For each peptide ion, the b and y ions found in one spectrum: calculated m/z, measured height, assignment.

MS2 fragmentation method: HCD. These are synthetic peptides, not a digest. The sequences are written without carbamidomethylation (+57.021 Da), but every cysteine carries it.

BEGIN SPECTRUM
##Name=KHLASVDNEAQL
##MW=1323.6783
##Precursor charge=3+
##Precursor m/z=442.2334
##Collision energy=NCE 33
mz	abundance	label
132.102	100	y1
260.160	4	y2
266.161	14	b2
269.161	14	b5^2+
318.695	2	b6^2+
376.208	11	b7^2+
379.245	16	b3
433.230	41	b8^2+
450.282	11	b4
497.751	37	b9^2+
533.270	12	b10^2+
537.314	7	b5
597.299	6	b11^2+
636.383	11	b6
751.410	16	b7
865.453	19	b8
994.495	7	b9
1065.532	4	b10
END SPECTRUM

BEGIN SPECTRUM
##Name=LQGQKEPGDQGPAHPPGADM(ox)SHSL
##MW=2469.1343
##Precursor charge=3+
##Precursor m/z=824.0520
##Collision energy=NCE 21
mz	abundance	label
242.150	18	b2
427.230	11	b4
514.229	22	y10^2+
590.260	17	y5
666.804	11	y13^2+
684.367	22	b6
722.352	100	b14^2+
759.344	55	y15^2+
770.879	10	b15^2+
893.894	54	y18^2+
940.948	21	b19^2+
953.469	33	b9
958.416	15	y19^2+
1022.463	11	y20^2+
1027.451	41	y10
1115.003	25	y22^2+
1138.549	11	b11
END SPECTRUM

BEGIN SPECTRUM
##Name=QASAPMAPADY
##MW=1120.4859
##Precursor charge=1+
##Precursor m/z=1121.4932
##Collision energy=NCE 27
mz	abundance	label
200.103	9	b2
287.135	5	b3
297.108	3	y2
358.172	12	b4
455.225	3	b5
465.198	100	y4
536.235	33	y5
586.265	13	b6
657.302	28	b7
764.328	90	y7
835.365	12	y8
END SPECTRUM

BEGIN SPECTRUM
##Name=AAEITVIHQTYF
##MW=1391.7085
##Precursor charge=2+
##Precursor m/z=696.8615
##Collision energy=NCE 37
mz	abundance	label
143.081	100	b2
166.086	28	y1
272.124	73	b3
329.150	16	y2
454.237	11	y7^2+
486.256	6	b5
561.303	8	y9^2+
585.324	11	b6
695.315	19	y5
808.399	8	y6
835.467	5	b8
1008.515	9	y8
END SPECTRUM

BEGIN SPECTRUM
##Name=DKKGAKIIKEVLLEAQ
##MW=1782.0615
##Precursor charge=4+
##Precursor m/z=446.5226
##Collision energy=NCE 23
mz	abundance	label
147.076	54	y1
218.114	16	y2
244.129	3	b2
314.692	2	b6^2+
347.156	1	y3
371.233	3	b10^3+
371.235	3	b7^2+
372.224	1	b3
404.255	3	b11^3+
427.777	4	b8^2+
441.950	15	b12^3+
460.240	1	y4
471.289	1	y13^3+
479.645	34	b13^3+
491.824	2	b9^2+
513.987	7	y14^3+
522.659	100	b14^3+
546.338	92	b15^3+
556.345	2	b10^2+
605.880	9	b11^2+
628.378	1	b6
642.400	1	y11^2+
662.422	29	b12^2+
706.430	4	y13^2+
718.964	28	b13^2+
741.462	1	b7
783.485	47	b14^2+
819.003	4	b15^2+
854.546	1	b8
END SPECTRUM

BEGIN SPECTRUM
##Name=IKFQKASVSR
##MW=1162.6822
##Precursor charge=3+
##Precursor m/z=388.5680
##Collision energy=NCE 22
mz	abundance	label
175.119	1	y1
224.629	1	y4^2+
242.186	6	b2
260.148	2	y5^2+
262.151	3	y2
323.208	2	b5^2+
324.195	4	y6^2+
358.726	5	b6^2+
361.219	5	y3
402.242	1	b7^2+
448.251	19	y4
451.777	1	b8^2+
461.759	100	y8^2+
519.289	17	y5
525.806	60	y9^2+
645.408	2	b5
647.383	13	y6
775.442	2	y7
803.477	1	b7
922.510	1	y8
END SPECTRUM

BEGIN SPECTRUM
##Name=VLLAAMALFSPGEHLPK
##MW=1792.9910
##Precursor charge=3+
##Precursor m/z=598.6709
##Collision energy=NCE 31
mz	abundance	label
147.113	8	y1
213.160	100	b2
244.166	45	y2
326.244	17	b3
357.250	7	y3
389.216	24	y7^2+
397.281	6	b4
432.732	13	y8^2+
468.318	3	b5
494.309	8	y4
506.267	12	y9^2+
562.809	10	y10^2+
623.351	2	y5
663.847	10	y12^2+
670.396	9	b7
680.373	9	y6
699.366	15	y13^2+
719.382	2	b14^2+
734.884	16	y14^2+
777.425	64	y7
783.480	3	b8
791.427	19	y15^2+
847.969	4	y16^2+
864.457	55	y8
1011.526	52	y9
1124.610	21	y10
1195.647	17	y11
1326.688	3	y12
END SPECTRUM

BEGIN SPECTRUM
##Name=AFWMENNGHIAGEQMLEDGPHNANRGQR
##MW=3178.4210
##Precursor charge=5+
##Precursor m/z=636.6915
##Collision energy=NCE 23
mz	abundance	label
175.119	9	y1
219.113	90	b2
318.166	4	y8^3+
369.524	28	y10^3+
405.192	42	b3
407.866	7	y11^3+
450.880	8	y12^3+
488.575	18	y13^3+
525.271	12	y9^2+
532.255	17	y14^3+
536.233	4	b4
574.941	5	y15^3+
611.295	66	y11^2+
617.955	6	y16^3+
660.642	14	y18^3+
675.817	100	y12^2+
732.359	83	y13^2+
793.346	9	b14^2+
797.879	44	y14^2+
839.058	19	y23^3+
861.908	10	y15^2+
882.073	43	y24^3+
925.753	19	y25^3+
926.429	25	y16^2+
954.940	11	y17^2+
END SPECTRUM

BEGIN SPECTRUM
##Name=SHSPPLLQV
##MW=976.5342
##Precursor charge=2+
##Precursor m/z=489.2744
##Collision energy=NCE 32
mz	abundance	label
118.086	13	y1
225.098	17	b2
246.145	17	y2
253.622	9	b5^2+
310.164	5	b6^2+
312.130	20	b3
366.706	6	b7^2+
409.183	10	b4
506.236	8	b5
619.320	100	b6
666.419	3	y6
732.404	33	b7
860.462	5	b8
END SPECTRUM

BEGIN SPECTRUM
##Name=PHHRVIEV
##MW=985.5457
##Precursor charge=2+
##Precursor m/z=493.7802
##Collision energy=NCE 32
mz	abundance	label
118.086	5	y1
235.119	58	b2
247.129	2	y2
264.643	6	b4^2+
308.195	3	y5^2+
314.177	11	b5^2+
370.719	15	b6^2+
372.178	3	b3
376.724	7	y6^2+
435.241	17	b7^2+
445.254	61	y7^2+
528.279	2	b4
615.382	12	y5
627.347	6	b5
740.431	5	b6
752.441	100	y6
869.474	3	b7
889.500	19	y7
END SPECTRUM

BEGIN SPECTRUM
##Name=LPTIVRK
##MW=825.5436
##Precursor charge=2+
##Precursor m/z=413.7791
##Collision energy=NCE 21
mz	abundance	label
147.113	1	y1
211.144	8	b2
303.214	1	y2
308.711	7	y5^2+
312.192	2	b3
340.726	2	b6^2+
357.237	100	y6^2+
402.282	4	y3
425.276	1	b4
515.366	5	y4
524.344	1	b5
616.414	23	y5
680.445	1	b6
713.467	10	y6
END SPECTRUM

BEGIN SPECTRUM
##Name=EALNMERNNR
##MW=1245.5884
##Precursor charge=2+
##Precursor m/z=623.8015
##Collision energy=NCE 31
mz	abundance	label
175.119	47	y1
201.087	29	b2
403.205	13	y3
410.198	22	y6^2+
523.762	16	y8^2+
559.280	100	y9^2+
1072.484	31	b9
END SPECTRUM

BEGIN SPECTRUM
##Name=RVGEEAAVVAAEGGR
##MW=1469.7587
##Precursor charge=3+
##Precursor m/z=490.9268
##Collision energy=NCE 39
mz	abundance	label
175.119	34	y1
232.140	9	y2
245.124	3	y5^2+
286.145	4	b5^2+
289.162	39	y3
321.664	2	b6^2+
357.182	5	b7^2+
406.717	2	b8^2+
418.204	25	y4
442.241	9	b4
489.242	59	y5
560.279	93	y6
571.283	31	b5
642.321	45	b6
659.347	52	y7
713.358	100	b7
758.416	7	y8
812.426	64	b8
829.453	3	y9
911.495	9	b9
982.532	2	b10
END SPECTRUM